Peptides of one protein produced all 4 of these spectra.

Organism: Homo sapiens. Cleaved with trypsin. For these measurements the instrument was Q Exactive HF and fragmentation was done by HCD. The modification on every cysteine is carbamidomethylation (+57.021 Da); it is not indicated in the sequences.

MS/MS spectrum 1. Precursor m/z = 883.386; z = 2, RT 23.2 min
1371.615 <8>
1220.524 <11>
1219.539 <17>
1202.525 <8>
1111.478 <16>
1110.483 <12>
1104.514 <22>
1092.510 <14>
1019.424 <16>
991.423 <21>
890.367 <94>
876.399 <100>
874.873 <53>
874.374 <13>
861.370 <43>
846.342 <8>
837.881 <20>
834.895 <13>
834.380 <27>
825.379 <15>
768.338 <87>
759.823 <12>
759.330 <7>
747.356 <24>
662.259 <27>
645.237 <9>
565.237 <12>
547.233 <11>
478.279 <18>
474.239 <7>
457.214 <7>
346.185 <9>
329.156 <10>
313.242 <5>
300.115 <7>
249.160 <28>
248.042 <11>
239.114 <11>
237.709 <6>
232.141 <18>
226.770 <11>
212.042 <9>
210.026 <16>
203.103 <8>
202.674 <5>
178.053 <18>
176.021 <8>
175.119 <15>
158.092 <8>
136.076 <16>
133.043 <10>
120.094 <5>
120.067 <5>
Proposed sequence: TECRDIDECLQNGR
Confidence in the match: 0.99
Next best: n/a
Fragment annotation: y1 (175.119) | y2 (232.141) | y3 (346.185) | y4 (474.239) | y6 (747.356) | y7 (876.399) | y8 (991.423) | y9 (1104.514) | y10 (1219.539) | y12 2+ (768.338) | b4 (547.233) | b5 (662.259) | b7 (890.367) | b8 (1019.424) | y1-NH3 (158.092) | y3-NH3 (329.156) | y4-NH3 (457.214) | y10-NH3 (1202.525) | y12-H2O 2+ (759.330) | y12-NH3 2+ (759.823) | b5-NH3 (645.237) | a2 (203.103) | precursor-H2O 2+ (874.374) | precursor-NH3 2+ (874.873) | imm C(cam) (133.043)

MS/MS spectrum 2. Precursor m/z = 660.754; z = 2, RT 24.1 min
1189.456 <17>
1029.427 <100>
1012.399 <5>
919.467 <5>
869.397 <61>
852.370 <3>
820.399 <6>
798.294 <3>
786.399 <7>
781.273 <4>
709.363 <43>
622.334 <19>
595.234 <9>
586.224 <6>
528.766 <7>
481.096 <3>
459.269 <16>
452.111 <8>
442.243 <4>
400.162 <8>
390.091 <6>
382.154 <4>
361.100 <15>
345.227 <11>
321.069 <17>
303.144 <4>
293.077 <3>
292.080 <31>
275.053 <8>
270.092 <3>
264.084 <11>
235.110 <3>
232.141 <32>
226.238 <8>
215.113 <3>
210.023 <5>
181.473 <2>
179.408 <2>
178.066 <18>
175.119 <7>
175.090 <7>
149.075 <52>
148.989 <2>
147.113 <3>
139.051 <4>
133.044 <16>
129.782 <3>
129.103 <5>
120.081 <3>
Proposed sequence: MCCCSYNIGR
Confidence in the match: 0.99
Next best: n/a
Fragment annotation: y1 (175.119) | y2 (232.141) | y3 (345.227) | y4 (459.269) | y5 (622.334) | y6 (709.363) | y7 (869.397) | y8 (1029.427) | y9 (1189.456) | y9 2+ (595.234) | b2 (292.080) | b3 (452.111) | y2-NH3 (215.113) | y4-NH3 (442.243) | y7-NH3 (852.370) | y8-NH3 (1012.399) | y9-H2O 2+ (586.224) | a2 (264.084) | int(CC-CO) (293.077) | int(CC) (321.069) | imm C(cam) (133.044)

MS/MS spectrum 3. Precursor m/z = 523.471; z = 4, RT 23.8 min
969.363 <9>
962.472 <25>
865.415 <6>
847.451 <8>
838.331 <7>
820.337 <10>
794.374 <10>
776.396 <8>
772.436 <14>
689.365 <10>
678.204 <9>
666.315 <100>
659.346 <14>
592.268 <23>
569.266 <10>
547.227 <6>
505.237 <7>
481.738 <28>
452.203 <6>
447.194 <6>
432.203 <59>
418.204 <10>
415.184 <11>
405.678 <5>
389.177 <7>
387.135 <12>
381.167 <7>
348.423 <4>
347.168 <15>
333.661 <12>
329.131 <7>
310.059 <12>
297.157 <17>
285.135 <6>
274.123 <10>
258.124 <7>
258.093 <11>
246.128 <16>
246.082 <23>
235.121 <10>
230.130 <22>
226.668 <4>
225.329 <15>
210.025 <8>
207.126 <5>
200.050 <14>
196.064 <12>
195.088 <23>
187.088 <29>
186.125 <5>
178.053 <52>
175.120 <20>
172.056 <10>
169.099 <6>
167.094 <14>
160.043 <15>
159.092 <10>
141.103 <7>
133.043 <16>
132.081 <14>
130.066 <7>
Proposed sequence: AWGHPCEMCPAQPHPCR
Confidence in the match: 0.99
Next best: n/a
Fragment annotation: y1 (175.120) | y3 (432.203) | y4 (569.266) | y4 2+ (285.135) | y5 (666.315) | y5 2+ (333.661) | y6 (794.374) | y7 (865.415) | y8 (962.472) | y8 2+ (481.738) | y13 2+ (820.337) | y13 3+ (547.227) | b2 (258.124) | b4 (452.203) | b7 (838.331) | b8 (969.363) | y3-NH3 (415.184) | y6-NH3 2+ (389.177) | a2 (230.130) | int(PA-CO) (141.103) | int(GH-CO) (167.094) | int(PA) (169.099) | int(GH) (195.088) | int(HP-CO) (207.126) | int(HP) (235.121) | int(PC) (258.093) | int(PAQ) (297.157) | int(CPA) (329.131) | int(WGH) (381.167) | int(PCE) (387.135) | int(PCEMC) (678.204) | imm C(cam) (133.043) | imm W (159.092)

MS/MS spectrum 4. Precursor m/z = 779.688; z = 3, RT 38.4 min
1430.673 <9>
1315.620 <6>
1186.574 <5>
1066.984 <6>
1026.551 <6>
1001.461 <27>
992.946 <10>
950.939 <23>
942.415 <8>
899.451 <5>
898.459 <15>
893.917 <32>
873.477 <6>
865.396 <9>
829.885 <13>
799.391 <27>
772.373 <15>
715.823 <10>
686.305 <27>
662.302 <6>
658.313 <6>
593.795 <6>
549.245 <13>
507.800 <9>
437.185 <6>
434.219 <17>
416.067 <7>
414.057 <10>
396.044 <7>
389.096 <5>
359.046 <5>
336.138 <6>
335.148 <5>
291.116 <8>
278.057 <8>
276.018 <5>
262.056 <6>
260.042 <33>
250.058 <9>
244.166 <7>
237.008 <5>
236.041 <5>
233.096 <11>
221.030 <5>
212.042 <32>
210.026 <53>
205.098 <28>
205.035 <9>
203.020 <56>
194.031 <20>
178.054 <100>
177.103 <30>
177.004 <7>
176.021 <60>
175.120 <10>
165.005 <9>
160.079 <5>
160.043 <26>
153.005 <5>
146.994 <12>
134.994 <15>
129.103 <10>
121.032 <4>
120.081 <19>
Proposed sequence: GFMTNGADIDECKVIHDVCR
Confidence in the match: 0.99
Next best: n/a
Fragment annotation: y1 (175.120) | y2 (335.148) | y3 (434.219) | y4 (549.245) | y5 (686.305) | y6 (799.391) | y7 (898.459) | y8 (1026.551) | y9 (1186.574) | y9 2+ (593.795) | y10 (1315.620) | y10 2+ (658.313) | y11 2+ (715.823) | y12 2+ (772.373) | y13 2+ (829.885) | y14 2+ (865.396) | y15 2+ (893.917) | y16 2+ (950.939) | y17 2+ (1001.461) | y18 2+ (1066.984) | b2 (205.098) | b3 (336.138) | b4 (437.185) | y16-NH3 2+ (942.415) | b18-H2O 2+ (992.946) | a2 (177.103) | int(MT) (233.096) | imm F (120.081)

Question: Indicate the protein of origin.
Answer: Fibrillin-1 (FBN1, P35555).